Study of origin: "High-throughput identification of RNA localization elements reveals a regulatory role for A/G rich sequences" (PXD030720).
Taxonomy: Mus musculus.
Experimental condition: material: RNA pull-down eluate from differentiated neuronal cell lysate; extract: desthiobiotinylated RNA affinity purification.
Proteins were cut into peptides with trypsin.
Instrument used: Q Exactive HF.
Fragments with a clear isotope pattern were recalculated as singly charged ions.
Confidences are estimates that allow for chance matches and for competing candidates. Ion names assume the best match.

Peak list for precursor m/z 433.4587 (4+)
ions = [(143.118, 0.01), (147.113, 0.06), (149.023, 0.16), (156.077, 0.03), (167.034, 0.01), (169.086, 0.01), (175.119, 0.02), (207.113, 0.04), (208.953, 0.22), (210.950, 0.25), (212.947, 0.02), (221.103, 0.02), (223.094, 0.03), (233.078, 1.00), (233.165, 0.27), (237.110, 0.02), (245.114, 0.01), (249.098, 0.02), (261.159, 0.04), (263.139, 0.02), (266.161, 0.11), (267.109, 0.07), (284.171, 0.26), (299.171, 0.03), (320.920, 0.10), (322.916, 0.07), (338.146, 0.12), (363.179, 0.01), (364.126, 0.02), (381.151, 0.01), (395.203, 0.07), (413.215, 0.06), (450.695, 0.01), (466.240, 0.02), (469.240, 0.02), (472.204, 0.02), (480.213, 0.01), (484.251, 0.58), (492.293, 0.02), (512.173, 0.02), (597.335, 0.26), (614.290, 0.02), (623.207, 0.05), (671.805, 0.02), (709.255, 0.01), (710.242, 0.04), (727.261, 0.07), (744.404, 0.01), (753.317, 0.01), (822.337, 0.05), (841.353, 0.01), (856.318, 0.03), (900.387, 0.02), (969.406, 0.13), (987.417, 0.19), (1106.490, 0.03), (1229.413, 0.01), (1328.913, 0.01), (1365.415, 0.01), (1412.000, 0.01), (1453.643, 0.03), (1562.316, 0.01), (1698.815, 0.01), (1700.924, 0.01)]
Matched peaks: 147.11 [y1+], 207.11 [y3++], 233.17 [a2+], 249.10 [int EH-H2O], 261.16 [b2+], 266.16 [y2-H2O+], 267.11 [int EH], 284.17 [y2+], 299.17 [y5++], 338.15 [int AEH], 381.15 [int QDH], 395.20 [y3-H2O+], 413.22 [y3+], 450.70 [b8++], 466.24 [y4-H2O+], 484.25 [y4+], 597.34 [y5+], 614.29 [y11++], 671.81 [y12++], 744.40 [y6+], 900.39 [b8+], 969.41 [b9-H2O+], 987.42 [b9+], 1453.64 [y13-NH3+]
ID: FLQDHGSDSFLAEHK (99%)
PTMs: none
Elemental formula: C77H111N21O25
Calculated mass: 1729.8060 Da
Mass error: -0.2 ppm
Explained intensity: 50%
Bonds covered: 10 of 14
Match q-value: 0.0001
Protein match: Peptidyl-prolyl cis-trans isomerase FKBP3 (Fkbp3, Q62446)
Taxon: Mus musculus
Measured neutral mass: 1729.806 Da